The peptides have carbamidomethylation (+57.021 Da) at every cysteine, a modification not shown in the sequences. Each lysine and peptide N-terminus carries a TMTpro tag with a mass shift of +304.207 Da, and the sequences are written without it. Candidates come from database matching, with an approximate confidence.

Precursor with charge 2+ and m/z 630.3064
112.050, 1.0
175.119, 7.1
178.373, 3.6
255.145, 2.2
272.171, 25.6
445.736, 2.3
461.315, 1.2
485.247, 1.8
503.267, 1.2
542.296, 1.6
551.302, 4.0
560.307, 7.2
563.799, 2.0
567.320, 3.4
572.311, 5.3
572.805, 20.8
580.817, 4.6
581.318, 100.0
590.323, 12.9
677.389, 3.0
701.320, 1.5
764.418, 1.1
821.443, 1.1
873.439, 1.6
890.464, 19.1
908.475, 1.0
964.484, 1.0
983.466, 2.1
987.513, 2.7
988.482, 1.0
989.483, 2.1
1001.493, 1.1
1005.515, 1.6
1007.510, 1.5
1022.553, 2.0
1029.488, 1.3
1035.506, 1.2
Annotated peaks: [(581.318, "prec-H3PO4++"), (272.171, "y2+"), (890.464, "b6-H3PO4+"), (175.119, "y1+"), (677.389, "b3+"), (987.513, "b7-H3PO4+"), (445.736, "b6-H3PO4++"), (255.145, "y2-NH3+"), (485.247, "y5-H3PO4+"), (701.320, "y7-H3PO4+"), (461.315, "b1+"), (821.443, "b5+"), (764.418, "b4+")]
Top candidate: RSESGS[+79.9663]PR
Conf.: 99%
Modifications: phosphorylation on S6
Chemical formula: C41[13C]7H84N15[15N]2O20P
Precursor error: -0.7 ppm
Intensity explained: 66%
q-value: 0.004
Organism: Mus musculus
Precursor neutral mass: 1258.598 Da
Residues the ladder does not order: S2-E3

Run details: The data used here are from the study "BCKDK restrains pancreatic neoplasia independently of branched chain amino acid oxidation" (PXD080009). The sample analysed here came from Mus musculus. Sample conditions: material: pancreas tissue; extract: phosphopeptide enrichment (Fe-NTA). Protease used: trypsin. Fragment spectra were generated by HCD and measured on Orbitrap Fusion Lumos.